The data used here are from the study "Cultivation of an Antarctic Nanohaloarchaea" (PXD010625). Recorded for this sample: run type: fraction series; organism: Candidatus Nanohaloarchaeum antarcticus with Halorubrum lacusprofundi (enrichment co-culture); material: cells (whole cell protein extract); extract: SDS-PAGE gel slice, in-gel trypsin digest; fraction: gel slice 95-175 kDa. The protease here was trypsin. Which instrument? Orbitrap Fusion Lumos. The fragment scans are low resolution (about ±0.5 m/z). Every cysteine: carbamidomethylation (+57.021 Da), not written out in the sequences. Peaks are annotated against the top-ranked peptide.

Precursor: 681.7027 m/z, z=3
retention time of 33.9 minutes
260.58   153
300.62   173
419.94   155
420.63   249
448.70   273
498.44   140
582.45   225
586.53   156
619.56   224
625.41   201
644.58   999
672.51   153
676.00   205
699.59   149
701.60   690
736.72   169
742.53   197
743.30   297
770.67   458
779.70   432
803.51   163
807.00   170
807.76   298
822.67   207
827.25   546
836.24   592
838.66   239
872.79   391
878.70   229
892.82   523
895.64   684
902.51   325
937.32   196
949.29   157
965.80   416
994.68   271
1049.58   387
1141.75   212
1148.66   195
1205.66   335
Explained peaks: y6 644.58; y7 +G 701.60; y8 +H 838.66; y8++ 419.94; y9 +G 895.64; y10 +V 994.68; y11 +F 1141.75; y14++ +KDV 742.53; y15++ +E 807.00; y16++ +M 872.79; y16+++ 582.45; y17++ +E 937.32; y17+++ 625.41; y18++ +G 965.80; b7 803.51; b8 +V 902.51; b9 +F 1049.58; b10 +V 1148.66; b11 +G 1205.66; b15++ 779.70; b16++ +L 836.24; b17++ +L 892.82; b18++ +L 949.29; b15-H2O++ 770.67; y9++ or b12+++ 448.70; parent-H2O+++ 676.00
Leading candidate: LGEMEKDVFVGHGASLLLK
ID confidence: secure
Error: -0.4 ppm
Intensity explained: 74%
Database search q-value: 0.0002
Observed mass: 2042.086 Da
Order not fixed by the main ion series: K6-D7, A14-S15